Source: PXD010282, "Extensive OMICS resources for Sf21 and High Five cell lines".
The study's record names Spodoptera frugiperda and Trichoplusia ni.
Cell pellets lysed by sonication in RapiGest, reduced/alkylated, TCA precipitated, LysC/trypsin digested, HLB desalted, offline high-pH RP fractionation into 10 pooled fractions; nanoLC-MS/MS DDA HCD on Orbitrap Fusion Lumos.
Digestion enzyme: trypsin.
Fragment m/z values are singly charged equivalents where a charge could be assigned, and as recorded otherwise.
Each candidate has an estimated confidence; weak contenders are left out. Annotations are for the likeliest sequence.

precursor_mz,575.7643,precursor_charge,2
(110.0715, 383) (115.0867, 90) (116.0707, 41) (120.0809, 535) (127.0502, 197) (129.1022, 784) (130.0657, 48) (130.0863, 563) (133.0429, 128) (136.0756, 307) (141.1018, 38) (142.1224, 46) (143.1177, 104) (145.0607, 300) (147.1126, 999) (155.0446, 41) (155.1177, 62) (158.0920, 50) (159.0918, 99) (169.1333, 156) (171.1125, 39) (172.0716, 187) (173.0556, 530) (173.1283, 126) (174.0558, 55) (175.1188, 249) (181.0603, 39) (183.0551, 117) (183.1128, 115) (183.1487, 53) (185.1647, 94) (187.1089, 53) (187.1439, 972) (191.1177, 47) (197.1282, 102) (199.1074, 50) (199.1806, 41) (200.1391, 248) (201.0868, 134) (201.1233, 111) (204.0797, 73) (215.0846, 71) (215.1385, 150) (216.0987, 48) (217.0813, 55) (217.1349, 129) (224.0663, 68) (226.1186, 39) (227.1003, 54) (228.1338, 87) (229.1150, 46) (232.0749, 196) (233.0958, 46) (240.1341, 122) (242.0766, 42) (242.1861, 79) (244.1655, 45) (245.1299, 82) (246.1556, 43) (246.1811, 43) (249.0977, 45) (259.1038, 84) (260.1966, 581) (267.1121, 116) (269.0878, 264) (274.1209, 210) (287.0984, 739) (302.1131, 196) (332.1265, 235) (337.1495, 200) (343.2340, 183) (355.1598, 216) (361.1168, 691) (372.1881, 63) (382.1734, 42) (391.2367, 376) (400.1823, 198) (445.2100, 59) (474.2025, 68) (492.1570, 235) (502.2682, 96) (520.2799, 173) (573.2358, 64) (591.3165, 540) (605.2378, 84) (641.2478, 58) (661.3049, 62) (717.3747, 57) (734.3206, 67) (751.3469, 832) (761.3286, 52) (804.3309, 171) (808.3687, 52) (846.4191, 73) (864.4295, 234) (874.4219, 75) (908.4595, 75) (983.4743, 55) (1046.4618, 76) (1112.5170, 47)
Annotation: y1 (147.1126), y2 (260.1966), y3 (391.2367), y4 (520.2799), y5 (591.3165), y6 (751.3469), y7 (864.4295), b2 (173.0556), b3 (287.0984), b4 (400.1823), y1-H2O (129.1022), y1-NH3 (130.0863), y2-H2O (242.1861), y4-H2O (502.2682), y6-NH3 (734.3206), y7-H2O (846.4191), b2-H2O (155.0446), b3-H2O (269.0878), b4-H2O (382.1734), a2 (145.0607), a3 (259.1038), a4 (372.1881), internal AEM (332.1265), internal C[Carbamidomethyl]AE (361.1168), internal AEML (445.2100), internal IC[Carbamidomethyl]AE (474.2025), internal C[Carbamidomethyl]AEM (492.1570), immonium C(cam) (133.0429)
Peptide matches:
1. DGNIC[Carbamidomethyl]AEMLK (near certain, 99%)
Modifications: carbamidomethylation on C5; Error: -1.5 ppm; Bonds covered: 8 of 9; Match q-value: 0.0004; Precursor neutral mass: 1149.514 Da; Stretches of unproven order: D1-G2